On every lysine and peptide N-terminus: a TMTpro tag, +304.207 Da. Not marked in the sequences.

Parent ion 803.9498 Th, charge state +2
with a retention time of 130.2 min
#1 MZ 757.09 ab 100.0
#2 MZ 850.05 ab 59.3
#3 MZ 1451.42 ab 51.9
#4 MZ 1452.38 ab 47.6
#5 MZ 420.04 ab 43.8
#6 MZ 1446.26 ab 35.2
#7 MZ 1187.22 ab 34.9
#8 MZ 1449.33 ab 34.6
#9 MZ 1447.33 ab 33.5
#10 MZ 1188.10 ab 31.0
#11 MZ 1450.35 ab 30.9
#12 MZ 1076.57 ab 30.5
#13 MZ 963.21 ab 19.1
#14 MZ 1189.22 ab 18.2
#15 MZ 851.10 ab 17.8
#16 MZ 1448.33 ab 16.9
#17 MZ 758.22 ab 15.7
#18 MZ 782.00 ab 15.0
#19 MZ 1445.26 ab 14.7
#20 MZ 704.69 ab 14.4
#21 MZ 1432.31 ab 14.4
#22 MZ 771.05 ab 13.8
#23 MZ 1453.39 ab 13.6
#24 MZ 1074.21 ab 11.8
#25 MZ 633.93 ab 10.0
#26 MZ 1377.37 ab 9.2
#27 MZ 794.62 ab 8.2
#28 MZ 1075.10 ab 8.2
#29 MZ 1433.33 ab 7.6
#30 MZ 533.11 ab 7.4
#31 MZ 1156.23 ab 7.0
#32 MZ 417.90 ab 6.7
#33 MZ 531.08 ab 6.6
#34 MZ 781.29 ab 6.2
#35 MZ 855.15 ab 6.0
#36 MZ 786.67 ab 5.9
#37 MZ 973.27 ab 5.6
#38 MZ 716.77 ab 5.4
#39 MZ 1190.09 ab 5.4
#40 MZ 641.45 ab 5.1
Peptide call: DLTTDLIINER (prob. 0.99)
Modifications: only the fixed ones | Molecular formula: C63[13C]7H120N16[15N]2O24 | Precursor error: -3.0 ppm | Matched intensity: 50% | Bond coverage: 8 of 10 | Neutral mass: 1605.885 Da
Labelled peaks: 757.09 y6; 850.05 b5; 420.04 b1; 1187.22 y10; 1188.10 y10 isotope; 963.21 b6; 851.10 b5 isotope; 758.22 y6 isotope; 1432.31 b10; 1074.21 y9; 633.93 b3; 794.62 precursor-H2O^2; 1075.10 y9 isotope; 1433.33 b10 isotope; 533.11 b2; 417.90 y3; 531.08 y4; 855.15 y7-NH3; 973.27 y8

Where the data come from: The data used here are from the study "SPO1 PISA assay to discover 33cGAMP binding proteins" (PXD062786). In terms of species, the sample is from Bacillus phage SPO1. The sample: material: phage-infected cell lysate; extract: soluble protein after heat treatment (PISA); multiplexed conditions: buffer control, 3′3′-cGAMP 200 µM, 3′3′-cGG 200 µM; heat gradient 48–58 °C. Enzymatic digestion was performed using trypsin. Run on Orbitrap Eclipse, fragmented with CID. Fragment m/z values are accurate only to about 0.5.